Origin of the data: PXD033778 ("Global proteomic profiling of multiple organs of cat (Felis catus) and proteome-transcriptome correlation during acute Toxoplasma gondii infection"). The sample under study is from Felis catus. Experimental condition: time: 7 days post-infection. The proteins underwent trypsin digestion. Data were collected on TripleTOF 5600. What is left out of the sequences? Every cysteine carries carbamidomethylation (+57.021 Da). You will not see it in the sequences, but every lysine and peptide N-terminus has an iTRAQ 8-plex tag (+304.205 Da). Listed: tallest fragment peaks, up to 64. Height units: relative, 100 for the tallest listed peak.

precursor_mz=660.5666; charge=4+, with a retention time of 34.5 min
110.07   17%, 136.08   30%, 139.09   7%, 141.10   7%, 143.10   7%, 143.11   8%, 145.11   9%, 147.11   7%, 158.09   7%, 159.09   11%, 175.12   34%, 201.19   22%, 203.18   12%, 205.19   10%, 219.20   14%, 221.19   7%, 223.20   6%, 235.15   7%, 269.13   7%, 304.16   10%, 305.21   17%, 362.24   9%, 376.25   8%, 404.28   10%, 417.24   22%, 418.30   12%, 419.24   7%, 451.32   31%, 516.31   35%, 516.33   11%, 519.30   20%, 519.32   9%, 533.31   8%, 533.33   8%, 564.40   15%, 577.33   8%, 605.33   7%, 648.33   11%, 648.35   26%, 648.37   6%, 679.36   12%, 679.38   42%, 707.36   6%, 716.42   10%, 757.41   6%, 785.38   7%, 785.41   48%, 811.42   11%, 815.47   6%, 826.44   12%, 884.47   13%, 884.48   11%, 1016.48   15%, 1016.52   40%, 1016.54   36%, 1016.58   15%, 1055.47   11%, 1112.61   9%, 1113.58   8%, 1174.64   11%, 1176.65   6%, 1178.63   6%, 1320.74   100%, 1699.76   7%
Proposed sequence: VDEHVIDQGDDGDNFYVIER
Conf.: very strong, 99%
Alternative assignments: -
Modified residues: only the fixed ones | Elemental formula: C107[13C]7H171N30[15N]O41 | Calculated monoisotopic mass: 2638.2454 Da | Bond coverage: 13 of 19 | Protein match: cAMP-dependent protein kinase type II-alpha regulatory subunit (PRKAR2A, A0ABI8AAM4) | Residues: 159-178 | Protein's organism: Felis catus | Observed mass: 2638.237 Da | Order not fixed by the main ion series: I6-D7, Q8-D13
Fragment matches:
110.07: immonium H
136.08: immonium Y
175.12: y1
304.16: y2
404.28: b1
417.24: y3
516.31: y4
519.30: b2
648.35: b3
679.38: y5
785.41: b4
826.44: y6
884.48: b5
1112.61: b7
1699.76: b13